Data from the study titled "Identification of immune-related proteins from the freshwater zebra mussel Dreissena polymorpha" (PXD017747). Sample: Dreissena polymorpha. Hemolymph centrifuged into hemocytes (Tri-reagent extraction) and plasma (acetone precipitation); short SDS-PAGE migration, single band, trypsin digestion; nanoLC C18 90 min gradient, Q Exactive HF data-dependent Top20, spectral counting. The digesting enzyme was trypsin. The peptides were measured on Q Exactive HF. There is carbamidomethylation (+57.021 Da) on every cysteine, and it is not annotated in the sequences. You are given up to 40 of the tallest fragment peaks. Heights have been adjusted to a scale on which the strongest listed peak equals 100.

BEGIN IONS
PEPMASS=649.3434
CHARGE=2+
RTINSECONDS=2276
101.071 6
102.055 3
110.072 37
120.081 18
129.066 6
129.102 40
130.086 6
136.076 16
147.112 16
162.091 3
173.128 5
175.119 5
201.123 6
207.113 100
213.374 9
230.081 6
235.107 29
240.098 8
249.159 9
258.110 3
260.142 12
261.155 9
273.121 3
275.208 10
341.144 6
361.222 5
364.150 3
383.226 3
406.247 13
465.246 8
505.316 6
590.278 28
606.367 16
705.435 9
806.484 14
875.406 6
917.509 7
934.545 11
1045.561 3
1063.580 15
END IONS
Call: SFEQTVTVMKK (near certain, 99%)
Chemical formula: C57H96N14O18S
Monoisotopic mass: 1296.6748 Da
Matched intensity: 71%
Bonds covered: 9 of 10
Organism: Dreissena polymorpha
Stretches of unproven order: S1-F2
Fragment annotation: 101.071 imm(Q), 102.055 imm(E), 120.081 imm(F), 129.102 y1-H2O, 130.086 y1-NH3, 147.112 y1, 173.128 int TV-CO, 201.123 int TV, 207.113 a2, 235.107 b2, 240.098 int EQ-H2O, 258.110 int EQ, 260.142 int MK, 275.208 y2, 364.150 b3, 406.247 y3, 505.316 y4, 606.367 y5, 705.435 y6, 806.484 y7, 875.406 b8-NH3, 917.509 y8-NH3, 934.545 y8, 1045.561 y9-H2O, 1063.580 y9